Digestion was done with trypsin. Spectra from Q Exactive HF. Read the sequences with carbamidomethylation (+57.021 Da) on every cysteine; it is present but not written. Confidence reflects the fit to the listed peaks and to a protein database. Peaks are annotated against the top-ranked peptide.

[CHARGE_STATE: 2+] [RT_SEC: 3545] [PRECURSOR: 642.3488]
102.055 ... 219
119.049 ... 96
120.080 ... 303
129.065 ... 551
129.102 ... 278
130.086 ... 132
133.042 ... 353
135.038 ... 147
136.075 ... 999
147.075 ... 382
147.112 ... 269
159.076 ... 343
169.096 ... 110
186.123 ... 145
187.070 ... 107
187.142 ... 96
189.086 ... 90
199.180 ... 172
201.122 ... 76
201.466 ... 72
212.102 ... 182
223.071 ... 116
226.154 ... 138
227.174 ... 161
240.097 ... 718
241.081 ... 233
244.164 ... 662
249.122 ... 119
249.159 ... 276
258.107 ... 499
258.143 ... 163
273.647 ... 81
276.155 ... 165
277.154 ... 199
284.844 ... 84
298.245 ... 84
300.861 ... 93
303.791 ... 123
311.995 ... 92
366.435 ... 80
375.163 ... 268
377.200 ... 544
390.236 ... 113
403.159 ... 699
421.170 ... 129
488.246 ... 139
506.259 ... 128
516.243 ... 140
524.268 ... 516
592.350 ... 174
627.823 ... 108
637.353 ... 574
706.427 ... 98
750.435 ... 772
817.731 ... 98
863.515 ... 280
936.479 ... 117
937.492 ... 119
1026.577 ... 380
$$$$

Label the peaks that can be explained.
a1 102.055 | immonium F 120.080 | y1-H2O 129.102 | y1-NH3 130.086 | immonium Y 136.075 | y1 147.112 | internal II-CO 199.180 | internal II 227.174 | b2-H2O 240.097 | b2-NH3 241.081 | internal FT 249.122 | internal YI-CO 249.159 | b2 258.107 | y2-H2O 258.143 | y2 276.155 | internal YI 277.154 | y3 377.200 | internal YII 390.236 | b3-H2O 403.159 | b3 421.170 | y4-H2O 506.259 | b4-H2O 516.243 | y4 524.268 | y5 637.353 | y6 750.435 | y7 863.515 | y8 1026.577

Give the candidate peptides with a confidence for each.
1. EQYIILFTEK	almost certain, 99%